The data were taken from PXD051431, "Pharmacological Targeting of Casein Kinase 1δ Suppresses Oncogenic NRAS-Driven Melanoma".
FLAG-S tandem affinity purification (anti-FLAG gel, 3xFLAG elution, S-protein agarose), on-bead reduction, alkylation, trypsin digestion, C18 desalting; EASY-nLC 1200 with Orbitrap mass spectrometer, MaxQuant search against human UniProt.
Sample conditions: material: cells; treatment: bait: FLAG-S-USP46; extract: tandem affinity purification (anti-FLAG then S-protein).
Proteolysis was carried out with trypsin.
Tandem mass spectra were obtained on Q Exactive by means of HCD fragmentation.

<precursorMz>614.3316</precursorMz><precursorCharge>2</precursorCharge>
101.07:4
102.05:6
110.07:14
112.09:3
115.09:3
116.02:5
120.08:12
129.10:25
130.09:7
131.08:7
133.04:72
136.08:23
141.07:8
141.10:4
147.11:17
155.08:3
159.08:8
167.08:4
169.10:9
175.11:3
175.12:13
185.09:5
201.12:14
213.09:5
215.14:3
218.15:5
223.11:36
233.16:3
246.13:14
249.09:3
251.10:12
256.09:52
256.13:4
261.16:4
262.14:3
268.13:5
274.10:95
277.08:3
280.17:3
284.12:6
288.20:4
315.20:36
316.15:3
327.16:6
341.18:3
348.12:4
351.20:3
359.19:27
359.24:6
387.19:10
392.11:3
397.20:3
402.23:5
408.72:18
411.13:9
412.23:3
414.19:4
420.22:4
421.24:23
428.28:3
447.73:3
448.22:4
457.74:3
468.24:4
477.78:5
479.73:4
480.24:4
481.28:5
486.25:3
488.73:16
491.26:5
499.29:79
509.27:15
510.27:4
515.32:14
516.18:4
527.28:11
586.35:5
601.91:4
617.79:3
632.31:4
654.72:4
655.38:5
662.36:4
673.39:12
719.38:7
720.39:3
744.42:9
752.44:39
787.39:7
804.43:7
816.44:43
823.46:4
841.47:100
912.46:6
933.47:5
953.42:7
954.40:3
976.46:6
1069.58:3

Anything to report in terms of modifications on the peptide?
Negative.

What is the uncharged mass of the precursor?
With 1.00728 as the proton mass, (m/z − 1.00728) × 2 = 1226.649 Da.

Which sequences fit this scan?
1. ASDLPASASLPAK - almost certain, 99%

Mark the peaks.
y1-H2O (129.10), y1-NH3 (130.09), a2 (131.08), b2-H2O (141.07), y1 (147.11), b2 (159.08), y2-NH3 (201.12), y2 (218.15), b3-H2O (256.09), int(PAS) (256.13), b3 (274.10), y3 (315.20), int(SDL) (316.15), int(PASA) (327.16), a4 (359.19), b4 (387.19), int(DLPA) (397.20), y9-H2O++ (412.23), int(PASAS) (414.19), y9++ (421.24), y4 (428.28), y10++ (477.78), int(PASASL) (527.28), y6 (586.35), y7 (673.39), y8 (744.42), y9-H2O (823.46), y9 (841.47), y11 (1069.58)

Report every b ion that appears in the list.
b2, b3 and b4.